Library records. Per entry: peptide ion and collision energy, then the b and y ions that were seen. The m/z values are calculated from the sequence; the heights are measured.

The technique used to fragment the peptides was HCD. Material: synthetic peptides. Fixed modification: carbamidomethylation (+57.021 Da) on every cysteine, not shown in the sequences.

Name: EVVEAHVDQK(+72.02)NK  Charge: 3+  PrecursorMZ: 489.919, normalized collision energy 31
131.081 | 21 (y_2(2+))
147.113 | 832 (y_1)
229.118 | 553 (b_2)
261.156 | 227 (y_2)
382.701 | 10 (b_7(2+))
402.217 | 6 (y_6(2+))
457.229 | 36 (b_4)
461.272 | 128 (y_3)
470.746 | 826 (y_7(2+))
506.265 | 840 (y_8(2+))
528.266 | 14 (b_5)
570.786 | 848 (y_9(2+))
589.330 | 142 (y_4)
604.301 | 55 (b_10(2+))
620.320 | 999 (y_10(2+))
665.325 | 6 (b_6)
669.854 | 50 (y_11(2+))
704.357 | 410 (y_5)
803.426 | 545 (y_6)
940.485 | 92 (y_7)
1011.522 | 43 (y_8)
1140.564 | 2 (y_9)

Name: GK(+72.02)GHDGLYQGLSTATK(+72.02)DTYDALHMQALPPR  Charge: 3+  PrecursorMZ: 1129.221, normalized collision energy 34
175.119 | 420 (y_1)
258.145 | 90 (b_2)
272.172 | 194 (y_2)
315.166 | 86 (b_3)
369.224 | 999 (y_3)
452.225 | 129 (b_4)
475.255 | 90 (y_8(2+))
482.309 | 111 (y_4)
553.346 | 127 (y_5)
567.252 | 145 (b_5)
624.274 | 49 (b_6)
681.404 | 272 (y_6)
737.358 | 264 (b_7)
812.445 | 370 (y_7)
900.421 | 140 (b_8)
949.504 | 438 (y_8)
1028.480 | 178 (b_9)
1062.588 | 186 (y_9)
1085.501 | 150 (b_10)
1133.625 | 206 (y_10)
1198.585 | 177 (b_11)
1248.652 | 256 (y_11)
1285.617 | 50 (b_12)
1386.665 | 56 (b_13)
1411.715 | 157 (y_12)
1512.763 | 72 (y_13)
1558.750 | 81 (b_15)
1627.790 | 194 (y_14)
1928.953 | 58 (y_16)

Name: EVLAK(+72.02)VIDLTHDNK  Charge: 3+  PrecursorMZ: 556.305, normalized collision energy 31
147.113 | 818 (y_1)
229.118 | 666 (b_2)
261.156 | 999 (y_2)
342.202 | 173 (b_3)
376.183 | 119 (y_3)
478.246 | 246 (y_8(2+))
513.242 | 366 (y_4)
527.780 | 315 (y_9(2+))
577.837 | 21 (b_10(2+))
614.289 | 301 (y_5)
627.838 | 182 (y_10(2+))
646.366 | 34 (b_11(2+))
663.357 | 532 (y_11(2+))
712.424 | 18 (b_6)
719.899 | 67 (y_12(2+))
727.373 | 233 (y_6)
760.901 | 36 (b_13(2+))
842.400 | 550 (y_7)
940.535 | 20 (b_8)
955.484 | 418 (y_8)
1054.553 | 291 (y_9)
1254.669 | 29 (y_10)

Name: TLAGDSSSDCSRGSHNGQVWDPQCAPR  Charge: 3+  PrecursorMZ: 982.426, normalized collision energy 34
175.119 | 183 (y_1)
215.139 | 60 (b_2)
272.172 | 249 (y_2)
343.209 | 999 (y_3)
515.232 | 43 (y_8(2+))
631.298 | 87 (y_5)
976.451 | 353 (y_17(2+))
1109.464 | 34 (b_21(2+))
1157.495 | 72 (y_20(2+))
1157.991 | 93 (b_22(2+))
1244.527 | 48 (y_22(2+))
1302.035 | 65 (b_24(2+))
1302.041 | 65 (y_23(2+))

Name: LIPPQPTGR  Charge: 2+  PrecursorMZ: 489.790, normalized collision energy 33
175.119 | 58 (y_1)
227.175 | 49 (b_2)
232.140 | 22 (y_2)
279.653 | 6 (y_5(2+))
328.180 | 282 (y_6(2+))
333.188 | 10 (y_3)
376.706 | 999 (y_7(2+))
430.241 | 221 (y_4)
558.299 | 55 (y_5)
655.352 | 224 (y_6)
752.405 | 290 (y_7)

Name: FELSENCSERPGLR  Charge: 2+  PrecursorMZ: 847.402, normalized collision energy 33
175.119 | 585 (y_1)
277.118 | 930 (b_2)
288.203 | 54 (y_2)
345.224 | 30 (y_3)
390.202 | 149 (b_3)
407.730 | 28 (y_7(2+))
442.277 | 948 (y_4)
477.234 | 112 (b_4)
487.745 | 82 (y_8(2+))
544.767 | 571 (y_9(2+))
598.378 | 310 (y_5)
606.277 | 22 (b_5)
609.288 | 83 (y_10(2+))
652.804 | 92 (y_11(2+))
675.293 | 18 (b_11(2+))
709.346 | 999 (y_12(2+))
720.320 | 44 (b_6)
727.421 | 23 (y_6)
773.868 | 120 (y_13(2+))
814.453 | 52 (y_7)
880.351 | 23 (b_7)
974.484 | 36 (y_8)
1088.527 | 48 (y_9)
1096.425 | 30 (b_9)
1217.569 | 106 (y_10)
1252.526 | 383 (b_10)
1304.601 | 81 (y_11)
1406.600 | 51 (b_12)
1417.685 | 18 (y_12)
1519.685 | 258 (b_13)

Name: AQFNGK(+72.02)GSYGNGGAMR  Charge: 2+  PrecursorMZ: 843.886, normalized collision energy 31
175.119 | 137 (y_1)
200.103 | 729 (b_2)
306.159 | 78 (y_2)
347.171 | 100 (b_3)
377.197 | 53 (y_3)
434.218 | 41 (y_4)
461.214 | 30 (b_4)
491.239 | 165 (y_5)
513.238 | 30 (b_9(2+))
518.236 | 58 (b_5)
585.272 | 20 (y_11(2+))
605.282 | 65 (y_6)
627.281 | 6 (b_12(2+))
662.304 | 271 (y_7)
718.352 | 26 (b_6)
744.338 | 13 (y_14(2+))
775.373 | 5 (b_7)
825.367 | 228 (y_8)
862.405 | 5 (b_8)
912.399 | 198 (y_9)
969.421 | 999 (y_10)
1169.537 | 185 (y_11)
1226.558 | 294 (y_12)
1253.555 | 3 (b_12)
1340.601 | 151 (y_13)
1487.670 | 173 (y_14)

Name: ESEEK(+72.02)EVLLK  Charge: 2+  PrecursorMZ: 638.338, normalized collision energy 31
147.113 | 999 (y_1)
217.082 | 161 (b_2)
260.197 | 759 (y_2)
346.124 | 59 (b_3)
373.281 | 608 (y_3)
401.258 | 168 (y_6(2+))
465.779 | 50 (y_7(2+))
472.349 | 270 (y_4)
475.167 | 53 (b_4)
530.300 | 44 (y_8(2+))
573.816 | 33 (y_9(2+))
601.392 | 598 (y_5)
801.508 | 374 (y_6)
804.326 | 18 (b_6)
903.394 | 19 (b_7)
930.551 | 269 (y_7)
1059.593 | 161 (y_8)
1146.625 | 12 (y_9)

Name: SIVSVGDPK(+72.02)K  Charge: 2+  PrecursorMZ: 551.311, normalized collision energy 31
147.113 | 186 (y_1)
201.123 | 999 (b_2)
300.192 | 103 (b_3)
347.229 | 75 (y_2)
358.203 | 38 (y_6(2+))
401.719 | 27 (y_7(2+))
444.282 | 736 (y_3)
478.258 | 3 (b_9(2+))
507.795 | 3 (y_9(2+))
559.309 | 75 (y_4)
616.330 | 450 (y_5)
715.398 | 219 (y_6)
755.393 | 35 (b_8)
802.430 | 428 (y_7)
901.499 | 480 (y_8)
955.509 | 14 (b_9)